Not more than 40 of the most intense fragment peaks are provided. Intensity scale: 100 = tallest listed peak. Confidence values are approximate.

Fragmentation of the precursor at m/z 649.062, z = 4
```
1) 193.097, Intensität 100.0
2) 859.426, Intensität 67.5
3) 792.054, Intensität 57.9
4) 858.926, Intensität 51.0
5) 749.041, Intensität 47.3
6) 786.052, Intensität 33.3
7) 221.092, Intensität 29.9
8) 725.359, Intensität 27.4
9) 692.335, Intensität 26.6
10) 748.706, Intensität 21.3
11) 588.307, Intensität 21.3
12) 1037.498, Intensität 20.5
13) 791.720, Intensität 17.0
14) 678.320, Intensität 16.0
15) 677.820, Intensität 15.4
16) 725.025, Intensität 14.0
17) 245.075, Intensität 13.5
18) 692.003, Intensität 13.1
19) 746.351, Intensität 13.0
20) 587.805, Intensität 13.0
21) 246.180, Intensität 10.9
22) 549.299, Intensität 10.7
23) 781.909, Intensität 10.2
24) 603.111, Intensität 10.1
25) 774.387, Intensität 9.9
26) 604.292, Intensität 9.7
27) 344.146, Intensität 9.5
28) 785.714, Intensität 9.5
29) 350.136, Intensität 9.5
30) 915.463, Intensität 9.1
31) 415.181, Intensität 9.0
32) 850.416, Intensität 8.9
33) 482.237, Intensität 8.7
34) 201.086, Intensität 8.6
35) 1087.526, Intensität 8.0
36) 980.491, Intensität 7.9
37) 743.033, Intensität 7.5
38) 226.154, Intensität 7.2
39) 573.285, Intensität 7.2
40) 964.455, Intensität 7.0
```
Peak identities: 246.180 y(2) +VK, 677.820 y(11)++, 746.351 y(12)++ +H, 858.926 y(14)++ +PK, 915.463 y(15)++ +I, 1037.498 y(17)++ +DE, 692.003 y(17)+++, 725.025 y(18)+++ +V, 748.706 y(19)+++ +A, 791.720 y(20)+++ +E, 221.092 b(2) +GY, 350.136 b(3) +E, 850.416 y(14)-NH3++, 193.097 a(2), 201.086 internal-EA, 226.154 internal-PK, 245.075 internal-DE, 344.146 internal-VDE, 415.181 internal-EAVD, 678.320 y(11)++ isotope, 692.335 y(17)+++ isotope, 725.359 y(18)+++ isotope, 749.041 y(19)+++ isotope, 859.426 y(14)++ isotope
Possible peptides: {"GYEAVDEIPKHPQNHSTWEEVK": "high, 90%"}
PTMs: none | Formula: C115H169N31O38 | Bonds covered: 9 of 21 | Measured neutral mass: 2592.219 Da | Residues whose order the peaks leave open: G1-Y2, D6-E7, P9-K10, P12-E20, V21-K22

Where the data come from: The sample was taken from Arabidopsis thaliana. Digestion: trypsin.